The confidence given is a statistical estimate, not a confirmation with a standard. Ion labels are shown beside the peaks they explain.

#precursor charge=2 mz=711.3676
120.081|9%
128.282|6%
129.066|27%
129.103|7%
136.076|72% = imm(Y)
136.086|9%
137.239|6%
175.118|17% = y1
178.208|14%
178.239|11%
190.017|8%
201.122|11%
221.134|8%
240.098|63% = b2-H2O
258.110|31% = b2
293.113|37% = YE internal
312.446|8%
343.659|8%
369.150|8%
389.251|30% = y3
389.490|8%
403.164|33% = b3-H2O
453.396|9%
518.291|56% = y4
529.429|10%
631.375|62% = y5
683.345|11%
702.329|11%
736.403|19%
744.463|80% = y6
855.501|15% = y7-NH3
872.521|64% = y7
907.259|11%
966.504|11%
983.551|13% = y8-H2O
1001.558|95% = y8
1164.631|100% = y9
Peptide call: EQYEQLLETLR (very strong)
Chemical formula: C62H100N16O22; Monoisotopic mass: 1420.7198 Da; Error: +0.6 ppm; Intensity explained: 77%; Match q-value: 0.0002; Observed mass: 1420.721 Da; Stretches of unproven order: E1-Q2, T9-L10

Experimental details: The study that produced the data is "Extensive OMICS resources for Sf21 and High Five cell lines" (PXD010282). The study covers Spodoptera frugiperda and Trichoplusia ni. Recorded for this sample: strain: High Five; material: cells; extract: tryptic peptides, high pH reversed-phase prefractionated; method: MaxQuant Andromeda peak list, HCD FTMS. The sample was digested using trypsin. Where isotope peaks gave a fragment's charge, it was converted to its singly charged m/z.